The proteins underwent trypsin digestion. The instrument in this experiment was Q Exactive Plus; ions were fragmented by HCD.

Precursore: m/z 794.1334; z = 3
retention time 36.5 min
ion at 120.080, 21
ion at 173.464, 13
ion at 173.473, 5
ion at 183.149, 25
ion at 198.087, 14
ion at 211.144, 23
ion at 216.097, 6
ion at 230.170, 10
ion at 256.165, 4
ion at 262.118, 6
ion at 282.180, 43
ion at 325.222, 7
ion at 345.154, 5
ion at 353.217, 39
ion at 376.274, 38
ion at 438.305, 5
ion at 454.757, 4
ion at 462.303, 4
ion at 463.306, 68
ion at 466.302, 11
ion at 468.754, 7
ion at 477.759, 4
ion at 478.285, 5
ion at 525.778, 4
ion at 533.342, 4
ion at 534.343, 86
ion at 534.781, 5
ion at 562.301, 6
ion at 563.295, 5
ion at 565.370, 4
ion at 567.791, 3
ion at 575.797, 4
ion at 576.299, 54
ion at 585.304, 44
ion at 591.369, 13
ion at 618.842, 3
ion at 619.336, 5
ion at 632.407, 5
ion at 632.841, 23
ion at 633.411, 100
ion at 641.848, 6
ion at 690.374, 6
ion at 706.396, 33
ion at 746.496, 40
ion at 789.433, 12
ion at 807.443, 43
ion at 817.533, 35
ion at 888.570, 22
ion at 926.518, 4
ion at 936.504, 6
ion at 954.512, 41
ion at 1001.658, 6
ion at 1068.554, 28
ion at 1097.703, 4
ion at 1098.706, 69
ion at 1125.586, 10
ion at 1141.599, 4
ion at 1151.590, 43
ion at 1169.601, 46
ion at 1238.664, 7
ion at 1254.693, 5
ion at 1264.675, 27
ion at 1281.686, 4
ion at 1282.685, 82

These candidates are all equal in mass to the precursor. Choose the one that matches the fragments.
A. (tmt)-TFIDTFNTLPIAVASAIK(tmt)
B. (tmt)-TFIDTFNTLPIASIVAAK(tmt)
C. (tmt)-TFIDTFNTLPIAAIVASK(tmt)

(tmt)-TFIDTFNTLPIAAIVASK(tmt), choice C. The b and y ions that match come to 13 for A, 13 for B and 17 for C.

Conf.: high, 99%
Assigned peaks: 120.080 imm. F | 183.149 internal LP-CO | 198.087 internal NT-H2O | 211.144 internal LP | 216.097 internal NT | 230.170 cleaved tag | 256.165 internal IAA | 262.118 internal FN | 282.180 internal PIA | 353.217 internal PIAA | 376.274 y1 | 463.306 y2 | 466.302 internal PIAAI | 478.285 b2 | 534.343 y3 | 565.370 internal PIAAIV | 591.369 b3 | 633.411 y4 | 706.396 b4 | 746.496 y5 | 789.433 b5-H2O | 807.443 b5 | 817.533 y6 | 888.570 y7 | 926.518 a6 | 936.504 b6-H2O | 954.512 b6 | 1001.658 y8 | 1068.554 b7 | 1098.706 y9 | 1151.590 b8-H2O | 1169.601 b8 | 1254.693 a9 | 1264.675 b9-H2O | 1282.685 b9